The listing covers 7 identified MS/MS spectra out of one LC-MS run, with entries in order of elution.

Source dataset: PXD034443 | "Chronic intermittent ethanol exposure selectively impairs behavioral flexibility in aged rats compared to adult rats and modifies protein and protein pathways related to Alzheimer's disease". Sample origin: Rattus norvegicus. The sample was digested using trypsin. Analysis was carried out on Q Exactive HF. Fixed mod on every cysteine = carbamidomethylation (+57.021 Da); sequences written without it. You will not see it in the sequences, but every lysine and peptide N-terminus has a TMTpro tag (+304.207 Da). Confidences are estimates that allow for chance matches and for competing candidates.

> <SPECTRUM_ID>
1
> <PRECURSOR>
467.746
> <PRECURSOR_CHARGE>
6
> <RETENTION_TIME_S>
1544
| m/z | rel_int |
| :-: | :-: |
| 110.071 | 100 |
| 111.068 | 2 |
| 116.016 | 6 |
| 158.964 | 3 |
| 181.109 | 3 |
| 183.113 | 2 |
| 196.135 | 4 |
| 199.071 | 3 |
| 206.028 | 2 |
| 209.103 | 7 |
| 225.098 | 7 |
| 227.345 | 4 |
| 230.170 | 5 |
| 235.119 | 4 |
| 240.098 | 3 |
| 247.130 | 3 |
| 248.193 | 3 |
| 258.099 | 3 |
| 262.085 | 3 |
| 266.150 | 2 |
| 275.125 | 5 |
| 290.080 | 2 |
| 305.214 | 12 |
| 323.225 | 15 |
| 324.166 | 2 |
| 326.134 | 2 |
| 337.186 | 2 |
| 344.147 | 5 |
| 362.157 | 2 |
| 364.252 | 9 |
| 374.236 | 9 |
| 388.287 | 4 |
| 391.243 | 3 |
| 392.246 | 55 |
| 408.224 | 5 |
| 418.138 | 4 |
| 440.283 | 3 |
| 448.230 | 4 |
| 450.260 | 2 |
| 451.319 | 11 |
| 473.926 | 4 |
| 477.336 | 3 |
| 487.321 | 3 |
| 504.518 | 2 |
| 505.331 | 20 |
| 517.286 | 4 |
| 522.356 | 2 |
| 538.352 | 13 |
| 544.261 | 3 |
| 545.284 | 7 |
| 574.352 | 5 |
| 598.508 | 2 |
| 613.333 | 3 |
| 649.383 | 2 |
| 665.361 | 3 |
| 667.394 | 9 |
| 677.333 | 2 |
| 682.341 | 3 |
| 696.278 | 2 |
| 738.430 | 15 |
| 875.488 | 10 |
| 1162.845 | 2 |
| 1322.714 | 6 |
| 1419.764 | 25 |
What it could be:
1. SLCEQVSHHPPAAAHHAESK [99%]
Modified residues: only the fixed ones
Backbone bonds with an ion: 11 of 19
Peak assignments: y1 451.319; y2 538.352; y3 667.394; y4 738.430; y5 875.488; y9^2 613.333; y10 1322.714; y11 1419.764; y11^3 473.926; b1 392.246; b2 505.331; b3 665.361; y3-H2O 649.383; b2-H2O 487.321; a1 364.252; a2 477.336; internal AH-CO 181.109; internal AH 209.103; internal SH 225.098; internal HP 235.119; internal HH-CO 247.130; internal CE-CO 262.085; internal PPA 266.150; internal HH 275.125; internal CE 290.080; internal VSH 324.166; internal PPAA 337.186; internal SHH-H2O 344.147; internal SHH 362.157; internal PPAAA 408.224; internal CEQ 418.138; internal PAAAH 448.230; internal PPAAAH 545.284; immonium H 110.071; intact tag 305.214

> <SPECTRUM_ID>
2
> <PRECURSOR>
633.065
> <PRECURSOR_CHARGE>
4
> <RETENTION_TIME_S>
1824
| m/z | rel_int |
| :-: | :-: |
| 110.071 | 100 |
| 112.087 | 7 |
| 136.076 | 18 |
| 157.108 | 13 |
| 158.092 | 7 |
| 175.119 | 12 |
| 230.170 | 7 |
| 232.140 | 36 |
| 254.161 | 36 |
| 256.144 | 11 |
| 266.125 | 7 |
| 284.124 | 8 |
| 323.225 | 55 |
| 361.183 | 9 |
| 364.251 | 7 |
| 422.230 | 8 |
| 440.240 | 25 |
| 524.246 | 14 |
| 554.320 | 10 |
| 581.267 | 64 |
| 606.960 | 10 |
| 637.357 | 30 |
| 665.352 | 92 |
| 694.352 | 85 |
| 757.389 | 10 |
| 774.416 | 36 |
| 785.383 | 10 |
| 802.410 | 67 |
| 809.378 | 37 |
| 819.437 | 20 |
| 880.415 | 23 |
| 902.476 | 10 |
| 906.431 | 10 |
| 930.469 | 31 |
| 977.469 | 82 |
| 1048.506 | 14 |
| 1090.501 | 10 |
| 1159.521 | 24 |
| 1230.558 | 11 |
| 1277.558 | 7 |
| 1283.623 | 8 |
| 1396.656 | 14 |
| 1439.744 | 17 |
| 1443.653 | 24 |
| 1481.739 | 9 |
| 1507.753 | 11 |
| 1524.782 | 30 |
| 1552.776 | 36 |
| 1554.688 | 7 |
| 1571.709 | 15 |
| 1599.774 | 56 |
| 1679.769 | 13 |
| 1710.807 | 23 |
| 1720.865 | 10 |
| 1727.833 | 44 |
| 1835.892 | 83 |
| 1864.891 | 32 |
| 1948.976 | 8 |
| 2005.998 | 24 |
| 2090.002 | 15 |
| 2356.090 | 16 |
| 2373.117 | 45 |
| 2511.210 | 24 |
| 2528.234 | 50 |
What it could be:
1. RPWPQHQCSAPADLGYEGR [99%]
Modified residues: only the fixed ones
Backbone bonds with an ion: 10 of 18
Peak assignments: y1 175.119; y2 232.140; y3 361.183; y4 524.246; y5 581.267; y6 694.352; y7 809.378; y8 880.415; y9 977.469; y10 1048.506; b9 1481.739; b10 1552.776; b12 1720.865; b13 1835.892; b14 1948.976; b15 2005.998; y1-H2O 157.108; y1-NH3 158.092; y12-H2O 1277.558; a10 1524.782; internal QH 266.125; internal PAD 284.124; immonium H 110.071; immonium R-NH3 112.087; immonium Y 136.076

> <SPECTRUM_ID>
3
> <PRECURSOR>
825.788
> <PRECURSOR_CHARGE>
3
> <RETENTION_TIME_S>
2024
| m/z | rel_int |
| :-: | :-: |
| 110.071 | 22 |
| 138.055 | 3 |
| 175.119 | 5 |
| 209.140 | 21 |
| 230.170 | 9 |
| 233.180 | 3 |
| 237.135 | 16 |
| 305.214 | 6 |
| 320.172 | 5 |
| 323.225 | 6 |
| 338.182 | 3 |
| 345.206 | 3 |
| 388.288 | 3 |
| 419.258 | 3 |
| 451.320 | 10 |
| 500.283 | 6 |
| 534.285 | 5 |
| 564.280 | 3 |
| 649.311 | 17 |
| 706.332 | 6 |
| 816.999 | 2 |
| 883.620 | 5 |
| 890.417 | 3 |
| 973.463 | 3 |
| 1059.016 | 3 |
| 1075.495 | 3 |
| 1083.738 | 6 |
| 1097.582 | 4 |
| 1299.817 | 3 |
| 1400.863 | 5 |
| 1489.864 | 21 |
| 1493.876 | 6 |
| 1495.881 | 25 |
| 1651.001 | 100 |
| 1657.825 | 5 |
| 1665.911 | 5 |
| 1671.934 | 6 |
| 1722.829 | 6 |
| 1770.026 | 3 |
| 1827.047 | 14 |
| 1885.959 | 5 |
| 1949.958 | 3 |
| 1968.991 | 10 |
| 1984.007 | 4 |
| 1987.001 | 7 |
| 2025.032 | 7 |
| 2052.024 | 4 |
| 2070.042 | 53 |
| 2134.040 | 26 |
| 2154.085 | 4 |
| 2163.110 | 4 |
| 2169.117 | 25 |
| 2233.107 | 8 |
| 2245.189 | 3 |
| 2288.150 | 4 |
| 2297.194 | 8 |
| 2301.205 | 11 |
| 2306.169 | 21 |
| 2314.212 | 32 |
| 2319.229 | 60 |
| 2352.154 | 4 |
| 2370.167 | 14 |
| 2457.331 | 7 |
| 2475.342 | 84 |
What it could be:
1. NDDGPSGQTSETVKK [90%]
Modified residues: only the fixed ones
Backbone bonds with an ion: 10 of 14
Peak assignments: y1 451.320; y2 883.620; y4 1083.738; y6 1299.817; y7 1400.863; y11 1770.026; y12 1827.047; b1 419.258; b2 534.285; b3 649.311; b4 706.332; b6 890.417; b8 1075.495; b14 2025.032; p 2475.342; intact tag 305.214

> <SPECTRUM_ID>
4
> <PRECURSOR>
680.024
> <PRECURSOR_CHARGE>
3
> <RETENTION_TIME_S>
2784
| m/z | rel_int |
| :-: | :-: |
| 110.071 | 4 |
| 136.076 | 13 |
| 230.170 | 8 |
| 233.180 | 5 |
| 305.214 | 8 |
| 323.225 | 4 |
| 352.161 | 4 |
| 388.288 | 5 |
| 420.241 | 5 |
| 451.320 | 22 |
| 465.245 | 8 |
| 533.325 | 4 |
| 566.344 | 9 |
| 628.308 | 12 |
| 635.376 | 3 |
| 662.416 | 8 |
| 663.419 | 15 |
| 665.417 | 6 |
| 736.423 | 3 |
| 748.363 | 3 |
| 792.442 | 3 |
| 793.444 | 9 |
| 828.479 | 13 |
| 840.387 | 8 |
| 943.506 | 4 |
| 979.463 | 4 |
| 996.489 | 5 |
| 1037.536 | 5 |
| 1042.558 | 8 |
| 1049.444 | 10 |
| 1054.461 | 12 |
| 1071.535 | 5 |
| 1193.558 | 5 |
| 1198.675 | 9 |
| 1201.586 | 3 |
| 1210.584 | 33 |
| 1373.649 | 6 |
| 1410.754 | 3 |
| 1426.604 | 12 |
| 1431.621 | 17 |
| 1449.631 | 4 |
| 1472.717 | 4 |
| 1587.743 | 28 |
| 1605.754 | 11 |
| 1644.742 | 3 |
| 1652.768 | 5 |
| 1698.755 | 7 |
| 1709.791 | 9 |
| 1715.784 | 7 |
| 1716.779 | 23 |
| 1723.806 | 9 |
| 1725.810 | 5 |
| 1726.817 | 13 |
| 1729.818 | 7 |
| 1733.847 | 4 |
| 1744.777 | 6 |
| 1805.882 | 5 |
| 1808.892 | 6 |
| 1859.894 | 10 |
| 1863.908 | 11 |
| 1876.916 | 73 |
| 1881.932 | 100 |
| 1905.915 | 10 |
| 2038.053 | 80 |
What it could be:
1. CYPDRVDYVDK [99%]
Modified residues: only the fixed ones
Backbone bonds with an ion: 9 of 10
Peak assignments: y1 451.320; y2 566.344; y3 665.417; y4 828.479; y5 943.506; y7 1198.675; y9 1410.754; b1 465.245; b2 628.308; b4 840.387; b5 996.489; b7 1210.584; b8 1373.649; b9 1472.717; b10 1587.743; b5-NH3 979.463; b7-NH3 1193.558; p 2038.053; immonium Y 136.076; intact tag 305.214

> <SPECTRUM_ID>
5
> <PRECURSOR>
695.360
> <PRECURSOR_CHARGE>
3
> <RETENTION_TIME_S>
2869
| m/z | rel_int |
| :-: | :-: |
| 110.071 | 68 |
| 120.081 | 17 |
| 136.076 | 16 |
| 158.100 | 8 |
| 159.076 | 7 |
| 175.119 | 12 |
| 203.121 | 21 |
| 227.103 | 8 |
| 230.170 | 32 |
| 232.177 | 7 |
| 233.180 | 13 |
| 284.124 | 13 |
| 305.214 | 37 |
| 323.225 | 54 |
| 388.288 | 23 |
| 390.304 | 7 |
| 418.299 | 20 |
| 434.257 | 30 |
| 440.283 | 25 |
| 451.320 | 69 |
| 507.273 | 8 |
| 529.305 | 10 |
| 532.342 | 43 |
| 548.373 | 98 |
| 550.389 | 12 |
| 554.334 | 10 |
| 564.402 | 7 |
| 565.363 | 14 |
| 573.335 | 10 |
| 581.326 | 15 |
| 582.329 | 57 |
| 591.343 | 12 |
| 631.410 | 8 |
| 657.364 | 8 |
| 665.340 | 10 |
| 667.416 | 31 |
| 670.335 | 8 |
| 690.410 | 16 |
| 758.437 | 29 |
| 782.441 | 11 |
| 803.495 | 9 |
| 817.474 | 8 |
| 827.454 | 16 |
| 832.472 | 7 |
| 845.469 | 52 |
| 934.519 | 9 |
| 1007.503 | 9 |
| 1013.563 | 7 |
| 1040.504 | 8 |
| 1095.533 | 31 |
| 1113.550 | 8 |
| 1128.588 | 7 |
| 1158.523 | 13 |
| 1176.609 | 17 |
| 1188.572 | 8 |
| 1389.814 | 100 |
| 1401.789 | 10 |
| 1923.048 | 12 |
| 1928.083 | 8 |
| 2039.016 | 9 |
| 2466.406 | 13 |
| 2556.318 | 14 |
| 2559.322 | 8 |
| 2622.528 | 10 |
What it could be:
1. INPESPADTCM[Oxidation]PK [99%]
Modified residues: oxidation on M11
Backbone bonds with an ion: 8 of 12
Peak assignments: y1 451.320; y2 548.373; b1 418.299; b2 532.342; b4 758.437; b5 845.469; b7 1013.563; b8 1128.588; y3-CH4SO 631.410; b5-H2O 827.454; a1 390.304; a5 817.474; internal PAD 284.124; intact tag 305.214

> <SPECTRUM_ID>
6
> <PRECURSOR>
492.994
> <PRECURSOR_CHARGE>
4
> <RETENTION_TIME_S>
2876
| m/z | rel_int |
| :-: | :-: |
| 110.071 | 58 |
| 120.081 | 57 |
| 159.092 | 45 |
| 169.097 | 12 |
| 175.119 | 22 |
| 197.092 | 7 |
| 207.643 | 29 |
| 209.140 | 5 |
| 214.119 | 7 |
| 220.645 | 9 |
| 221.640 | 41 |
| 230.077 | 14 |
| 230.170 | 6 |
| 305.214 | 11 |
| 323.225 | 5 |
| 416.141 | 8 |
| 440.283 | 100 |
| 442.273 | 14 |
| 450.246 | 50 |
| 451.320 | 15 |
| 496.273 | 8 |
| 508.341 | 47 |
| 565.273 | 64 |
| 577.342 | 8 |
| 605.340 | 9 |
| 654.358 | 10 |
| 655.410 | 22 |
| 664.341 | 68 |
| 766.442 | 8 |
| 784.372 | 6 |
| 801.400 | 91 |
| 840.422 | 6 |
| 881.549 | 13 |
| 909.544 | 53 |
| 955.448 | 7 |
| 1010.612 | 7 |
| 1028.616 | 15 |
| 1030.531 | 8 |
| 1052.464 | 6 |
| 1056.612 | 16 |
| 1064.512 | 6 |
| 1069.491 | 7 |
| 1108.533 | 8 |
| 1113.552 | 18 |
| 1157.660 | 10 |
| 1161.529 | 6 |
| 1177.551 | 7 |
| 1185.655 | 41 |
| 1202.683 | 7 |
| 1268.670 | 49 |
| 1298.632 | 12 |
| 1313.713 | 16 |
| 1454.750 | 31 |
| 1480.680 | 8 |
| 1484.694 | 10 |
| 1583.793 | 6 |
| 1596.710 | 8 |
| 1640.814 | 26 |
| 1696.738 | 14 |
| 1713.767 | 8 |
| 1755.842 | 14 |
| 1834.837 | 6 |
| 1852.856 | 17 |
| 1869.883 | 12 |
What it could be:
1. VNDGEWYHVDFQR [90%]
Modified residues: only the fixed ones
Backbone bonds with an ion: 5 of 12
Peak assignments: y1 175.119; y3 450.246; y4 565.273; y5 664.341; y6 801.400; y6-NH3 784.372; internal NDGE 416.141; immonium H 110.071; immonium F 120.081; immonium W 159.092; intact tag 305.214

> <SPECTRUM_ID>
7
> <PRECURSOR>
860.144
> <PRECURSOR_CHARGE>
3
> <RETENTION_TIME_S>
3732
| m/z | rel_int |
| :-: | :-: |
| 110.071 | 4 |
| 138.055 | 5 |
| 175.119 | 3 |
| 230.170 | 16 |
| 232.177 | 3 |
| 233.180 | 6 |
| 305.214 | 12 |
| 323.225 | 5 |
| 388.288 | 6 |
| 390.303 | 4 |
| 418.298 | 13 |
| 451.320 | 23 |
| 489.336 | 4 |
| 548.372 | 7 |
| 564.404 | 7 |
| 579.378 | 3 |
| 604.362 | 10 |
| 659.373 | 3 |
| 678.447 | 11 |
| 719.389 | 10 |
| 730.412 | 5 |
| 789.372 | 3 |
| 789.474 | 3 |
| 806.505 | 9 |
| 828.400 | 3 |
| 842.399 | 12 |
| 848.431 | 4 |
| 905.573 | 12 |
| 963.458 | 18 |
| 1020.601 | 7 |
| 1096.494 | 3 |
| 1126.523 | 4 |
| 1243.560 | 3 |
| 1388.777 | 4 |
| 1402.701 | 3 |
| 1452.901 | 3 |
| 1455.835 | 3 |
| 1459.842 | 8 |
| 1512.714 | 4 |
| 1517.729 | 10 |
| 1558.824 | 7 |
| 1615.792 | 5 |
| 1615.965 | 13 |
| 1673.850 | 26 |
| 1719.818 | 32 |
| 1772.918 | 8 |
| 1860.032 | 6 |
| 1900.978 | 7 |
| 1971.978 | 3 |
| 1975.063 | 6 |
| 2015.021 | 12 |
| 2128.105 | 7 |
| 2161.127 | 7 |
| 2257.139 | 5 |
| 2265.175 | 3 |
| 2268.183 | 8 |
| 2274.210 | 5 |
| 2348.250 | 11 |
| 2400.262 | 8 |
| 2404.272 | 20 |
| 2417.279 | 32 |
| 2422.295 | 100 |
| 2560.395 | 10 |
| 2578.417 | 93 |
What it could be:
1. LADDEDYKDVQNLK [99%]
Modified residues: only the fixed ones
Backbone bonds with an ion: 13 of 13
Peak assignments: y1 451.320; y2 564.404; y3 678.447; y4 806.505; y5 905.573; y6 1020.601; y7 1452.901; y8 1615.965; y10 1860.032; y11 1975.063; y13 2161.127; b1 418.298; b2 489.336; b3 604.362; b4 719.389; b5 848.431; b6 963.458; b7 1126.523; b8 1558.824; b9 1673.850; b10 1772.918; b11 1900.978; b12 2015.021; b13 2128.105; y4-NH3 789.474; a1 390.303; p 2578.417; intact tag 305.214